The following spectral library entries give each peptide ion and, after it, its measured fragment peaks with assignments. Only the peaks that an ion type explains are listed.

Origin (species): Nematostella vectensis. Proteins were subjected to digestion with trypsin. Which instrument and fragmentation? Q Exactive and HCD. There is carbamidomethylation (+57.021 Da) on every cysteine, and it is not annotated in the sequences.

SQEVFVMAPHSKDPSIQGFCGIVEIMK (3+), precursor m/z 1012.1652
216.098/79 = b2;
278.153/15 = y2;
328.112/14 = b3-NH3;
345.140/100 = b3;
391.238/14 = y3;
444.208/38 = b4;
520.281/17 = y4;
565.275/17 = internal PHSKD;
573.267/10 = b5-H2O;
591.276/20 = b5;
619.346/18 = y5;
690.349/14 = b6;
789.453/14 = y7;
789.900/10 = y14²⁺;
821.387/13 = b7;
949.489/22 = y8;
1023.514/14 = y18²⁺;
1063.523/11 = y19-NH3²⁺;
1072.039/59 = y19²⁺;
1107.561/22 = y20²⁺;
1153.577/38 = y10;
1173.078/28 = y21²⁺;
1173.578/48 = y21²⁺ iso1;
1222.618/28 = y22²⁺;
1264.603/21 = y11-NH3;
1281.642/26 = y11;
1296.155/40 = y23²⁺;
1296.647/74 = y23²⁺ iso1;
1345.669/10 = y24²⁺;
1346.169/22 = y24²⁺ iso1;
1410.196/11 = y25²⁺;
1410.706/29 = y25²⁺ iso1;
1456.687/11 = b13;
1578.795/44 = y14;
1693.804/11 = y15
Estimated probability: 99%

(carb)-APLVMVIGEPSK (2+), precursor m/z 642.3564
129.103/83 = y1-H2O;
147.113/32 = y1;
212.103/43 = b2;
234.145/14 = y2;
310.211/56 = internal PLV;
325.186/43 = b3;
331.197/100 = y3;
424.254/16 = b4;
460.241/16 = y4;
517.263/49 = y5;
585.336/15 = y11²⁺;
630.339/59 = y6;
729.415/34 = y7;
860.453/80 = y8;
959.525/74 = y9
Estimated probability: 85%